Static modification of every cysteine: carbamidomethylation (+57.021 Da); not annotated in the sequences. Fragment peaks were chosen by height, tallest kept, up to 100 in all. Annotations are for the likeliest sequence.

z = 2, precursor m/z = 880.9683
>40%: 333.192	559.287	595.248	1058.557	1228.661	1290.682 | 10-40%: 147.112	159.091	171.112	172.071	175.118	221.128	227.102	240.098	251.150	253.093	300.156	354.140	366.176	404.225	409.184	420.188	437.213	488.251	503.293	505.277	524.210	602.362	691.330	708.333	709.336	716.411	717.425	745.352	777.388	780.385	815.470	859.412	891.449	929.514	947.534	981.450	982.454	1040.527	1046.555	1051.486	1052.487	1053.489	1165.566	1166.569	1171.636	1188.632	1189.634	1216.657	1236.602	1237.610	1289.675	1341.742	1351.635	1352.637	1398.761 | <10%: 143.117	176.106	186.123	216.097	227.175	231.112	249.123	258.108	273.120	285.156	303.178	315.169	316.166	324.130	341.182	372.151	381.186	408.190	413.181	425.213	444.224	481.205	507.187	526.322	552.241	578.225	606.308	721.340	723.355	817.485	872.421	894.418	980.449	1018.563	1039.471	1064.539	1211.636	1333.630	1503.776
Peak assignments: y11 at 1228.661; y9 at 1058.557; y8 at 929.514; y6 at 716.411; y3 at 404.225; y1 at 175.118; y4 at 503.293; y10 at 1171.636; b4 at 420.188; y13 at 1398.761; y7 at 815.470; int. GLE at 300.156; y12 at 1341.742; a2 at 221.128; y5 at 602.362; b2 at 249.123; y11-NH3 at 1211.636; int. NGL at 285.156; int. TNG at 273.120; b2-H2O at 231.112; y2 at 303.178
Leading candidate: FTNGLGLENVNVVTQR
Conf.: 99%
Modified residues: none; Formula: C76H125N23O25; Calculated mass: 1759.9217 Da; Precursor error: +0.2 ppm; Explained intensity: 28%; Bonds covered: 14 of 15; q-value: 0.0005; Precursor neutral mass: 1759.922 Da; Residues the ladder does not order: F1-T2

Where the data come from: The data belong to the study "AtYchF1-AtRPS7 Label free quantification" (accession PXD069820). The sample is from Arabidopsis thaliana. Experimental condition: material: whole seedlings; time: 11 days old. The peptides come from proteins digested with trypsin. Data were collected with HCD fragmentation on Orbitrap Fusion Lumos.